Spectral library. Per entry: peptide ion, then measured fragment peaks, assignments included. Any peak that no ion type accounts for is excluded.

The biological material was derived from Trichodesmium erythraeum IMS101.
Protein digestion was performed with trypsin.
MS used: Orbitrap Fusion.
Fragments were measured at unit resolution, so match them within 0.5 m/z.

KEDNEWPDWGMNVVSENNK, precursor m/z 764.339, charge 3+
159.12	48 <imm W>
187.14	17 <b3++>
261.16	20 <y2>
375.18	19 <y3>
470.13	19 <b4-NH3>
487.23	19 <b4>
504.25	30 <y4>
591.27	100 <y5>
592.31	19 <y5 isotope>
629.29	22 <b10++>
673.34	18 <y6-NH3>
690.28	88 <y6>
691.34	35 <y6 isotope>
745.38	21 <y13++>
785.31	32 <b6-NH3>
789.34	27 <y7>
802.30	42 <b6>
903.48	32 <y8>
1014.41	26 <b8>
1034.54	22 <y9>
1257.43	25 <b10>
1258.54	17 <b10 isotope>
Match probability: 99%